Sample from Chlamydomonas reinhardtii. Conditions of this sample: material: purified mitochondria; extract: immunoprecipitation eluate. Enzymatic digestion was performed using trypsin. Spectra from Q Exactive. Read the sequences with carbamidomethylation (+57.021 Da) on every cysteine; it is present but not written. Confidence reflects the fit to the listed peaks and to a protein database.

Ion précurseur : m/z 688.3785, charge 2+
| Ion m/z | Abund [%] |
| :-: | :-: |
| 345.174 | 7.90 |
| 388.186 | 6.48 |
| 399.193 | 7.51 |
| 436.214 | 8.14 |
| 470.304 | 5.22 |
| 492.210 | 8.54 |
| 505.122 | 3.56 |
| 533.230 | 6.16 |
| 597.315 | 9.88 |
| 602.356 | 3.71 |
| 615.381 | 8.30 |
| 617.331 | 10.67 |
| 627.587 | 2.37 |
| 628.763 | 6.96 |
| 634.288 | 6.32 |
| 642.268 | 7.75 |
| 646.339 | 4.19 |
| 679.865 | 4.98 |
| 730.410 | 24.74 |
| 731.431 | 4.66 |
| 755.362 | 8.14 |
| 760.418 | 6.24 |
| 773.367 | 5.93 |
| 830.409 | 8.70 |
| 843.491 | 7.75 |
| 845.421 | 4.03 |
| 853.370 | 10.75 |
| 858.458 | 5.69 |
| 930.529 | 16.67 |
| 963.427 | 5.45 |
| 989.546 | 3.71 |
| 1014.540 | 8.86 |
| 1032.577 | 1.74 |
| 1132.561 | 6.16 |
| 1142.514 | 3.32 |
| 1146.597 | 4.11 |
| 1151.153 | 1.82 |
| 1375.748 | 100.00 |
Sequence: TKDTSLDQLLNK (prob. 0.99)
PTMs: none
Theoretical neutral mass: 1374.7355 Da
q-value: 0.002
Source protein: Uncharacterized protein (CHLRE_02g077200v5, A0A2K3E093)
Taxon: Chlamydomonas reinhardtii
Measured neutral mass: 1374.742 Da
Peptide ends: one end was not made by the enzyme
Residues the ladder does not order: T1-K2, Q8-K12
Assignments: 1375.748 -> prec, 730.410 -> y6, 930.529 -> y8, 1014.540 -> y9-NH3, 615.381 -> y5, 436.214 -> b8-H2O²⁺, 345.174 -> b3, 843.491 -> y7, 679.865 -> prec-NH3²⁺, 646.339 -> b6, 1146.597 -> y10